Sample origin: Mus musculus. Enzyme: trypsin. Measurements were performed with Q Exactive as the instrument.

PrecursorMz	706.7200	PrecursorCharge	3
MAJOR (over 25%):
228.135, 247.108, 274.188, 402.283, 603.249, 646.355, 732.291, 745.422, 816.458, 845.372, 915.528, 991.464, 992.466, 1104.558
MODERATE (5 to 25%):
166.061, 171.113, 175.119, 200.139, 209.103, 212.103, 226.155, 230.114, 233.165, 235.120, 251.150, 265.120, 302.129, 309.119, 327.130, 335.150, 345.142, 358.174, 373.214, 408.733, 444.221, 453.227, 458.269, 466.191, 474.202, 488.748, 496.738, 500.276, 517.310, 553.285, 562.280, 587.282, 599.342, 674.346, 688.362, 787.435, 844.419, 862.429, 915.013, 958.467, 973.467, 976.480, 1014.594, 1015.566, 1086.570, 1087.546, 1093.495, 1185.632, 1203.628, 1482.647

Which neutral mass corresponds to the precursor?
It is 2117.138 Da, since (m/z − 1.00728) × 3 gives that value.

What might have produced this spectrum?
ESQFLKEELVVAVEDVRK
Estimated confidence: 99%
Alternative assignments: none close

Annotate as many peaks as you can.
mz,ion
402.283,y3
517.310,y4
646.355,y5
745.422,y6
373.214,y6++
816.458,y7
408.733,y7++
915.528,y8
458.269,y8++
1014.594,y9
345.142,b3
862.429,b7
1104.558,b9
1203.628,b10
327.130,b3-H2O
474.202,b4-H2O
587.282,b5-H2O
844.419,b7-H2O
973.467,b8-H2O
171.113,internal VA